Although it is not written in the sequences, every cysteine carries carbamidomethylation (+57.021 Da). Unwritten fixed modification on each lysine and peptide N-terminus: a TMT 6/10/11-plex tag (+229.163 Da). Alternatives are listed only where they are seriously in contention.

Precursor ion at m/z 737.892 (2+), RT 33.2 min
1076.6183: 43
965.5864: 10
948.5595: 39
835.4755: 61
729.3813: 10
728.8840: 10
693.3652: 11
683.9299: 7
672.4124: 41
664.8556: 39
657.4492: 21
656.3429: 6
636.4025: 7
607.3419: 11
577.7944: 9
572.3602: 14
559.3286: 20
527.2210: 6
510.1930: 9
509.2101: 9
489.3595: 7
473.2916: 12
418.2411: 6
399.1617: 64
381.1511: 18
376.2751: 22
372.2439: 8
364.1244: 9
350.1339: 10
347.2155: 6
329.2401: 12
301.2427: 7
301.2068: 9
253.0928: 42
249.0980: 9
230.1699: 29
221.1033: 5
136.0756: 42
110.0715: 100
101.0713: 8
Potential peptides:
  VTELYLQHDGA - 99%
Modified residues: only the fixed ones
Formula: C63[13C]4H104N15[15N]O21
Theoretical neutral mass: 1473.7666 Da
Share of listed intensity explained: 79%
Bond coverage: 9 of 10
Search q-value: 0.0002
Protein: Fructose-1,6-bisphosphatase class 1 (fbp, A0A6P1ZK35)
Measured neutral mass: 1473.769 Da
Fragment annotation:
1076.6183: 43 b7
965.5864: 10 unknown
948.5595: 39 b6
835.4755: 61 b5
729.3813: 10 p-NH3++
728.8840: 10 p-H2O++
693.3652: 11 b10++
683.9299: 7 unknown
672.4124: 41 b4
664.8556: 39 b9++
657.4492: 21 unknown
656.3429: 6 b9-NH3++
636.4025: 7 unknown
607.3419: 11 b8++
577.7944: 9 unknown
572.3602: 14 unknown
559.3286: 20 b3
527.2210: 6 y5
510.1930: 9 y5-NH3
509.2101: 9 y5-H2O
489.3595: 7 unknown
473.2916: 12 unknown
418.2411: 6 unknown
399.1617: 64 y4
381.1511: 18 y4-H2O
376.2751: 22 unknown
372.2439: 8 unknown
364.1244: 9 unknown
350.1339: 10 unknown
347.2155: 6 unknown
329.2401: 12 b1
301.2427: 7 a1
301.2068: 9 unknown
253.0928: 42 int. HD
249.0980: 9 unknown
230.1699: 29 intact tag
221.1033: 5 unknown
136.0756: 42 imm. Y
110.0715: 100 imm. H
101.0713: 8 imm. Q

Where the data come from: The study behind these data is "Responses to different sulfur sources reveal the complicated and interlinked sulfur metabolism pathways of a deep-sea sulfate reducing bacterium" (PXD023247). The sample derives from Oceanidesulfovibrio marinus. Sample conditions: run type: fraction series; strain: CS1; material: cells. Enzyme used for proteolysis: trypsin. Data were collected with HCD fragmentation on Q Exactive Plus.